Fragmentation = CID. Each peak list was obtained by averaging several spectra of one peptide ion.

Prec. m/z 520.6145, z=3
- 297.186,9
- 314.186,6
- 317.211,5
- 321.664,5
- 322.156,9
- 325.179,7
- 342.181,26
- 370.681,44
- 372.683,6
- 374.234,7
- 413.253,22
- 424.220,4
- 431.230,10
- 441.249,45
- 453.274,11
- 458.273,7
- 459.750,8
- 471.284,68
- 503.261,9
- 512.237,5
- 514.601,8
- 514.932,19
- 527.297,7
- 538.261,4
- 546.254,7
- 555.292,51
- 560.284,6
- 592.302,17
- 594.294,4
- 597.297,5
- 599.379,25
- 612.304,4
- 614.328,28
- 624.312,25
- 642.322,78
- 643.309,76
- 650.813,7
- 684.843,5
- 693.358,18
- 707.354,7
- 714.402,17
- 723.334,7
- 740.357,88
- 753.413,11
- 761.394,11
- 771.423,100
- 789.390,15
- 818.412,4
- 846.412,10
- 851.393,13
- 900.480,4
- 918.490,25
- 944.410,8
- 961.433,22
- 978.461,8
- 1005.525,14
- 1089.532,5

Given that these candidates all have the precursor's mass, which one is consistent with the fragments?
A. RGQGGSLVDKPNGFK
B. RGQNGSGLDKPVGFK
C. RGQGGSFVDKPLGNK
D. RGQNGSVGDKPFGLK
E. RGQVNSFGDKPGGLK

RGQVNSFGDKPGGLK, labeled E. Matched b and y ions per candidate: 2 for A, 2 for B, 4 for C, 5 for D and 22 for E.

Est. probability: 0.99
Peak assignments: 314.186 = a3, 317.211 = y3, 321.664 = b6++, 325.179 = int PGGL, 342.181 = b3, 374.234 = y4, 413.253 = a4, 424.220 = b4-NH3, 441.249 = b4, 459.750 = y9++, 471.284 = y5, 503.261 = y10++, 514.601 = precursor-H2O+++, 514.932 = precursor-NH3+++, 527.297 = a5, 538.261 = b5-NH3, 555.292 = b5, 560.284 = y11++, 599.379 = y6, 614.328 = a6, 624.312 = b6-H2O, 642.322 = b6, 650.813 = b13++, 693.358 = y14-H2O++, 707.354 = b14++, 714.402 = y7, 753.413 = y8-H2O, 761.394 = a7, 771.423 = y8, 789.390 = b7, 818.412 = a8, 846.412 = b8, 900.480 = y9-H2O, 918.490 = y9, 944.410 = b9-NH3, 961.433 = b9, 1005.525 = y10, 1089.532 = b10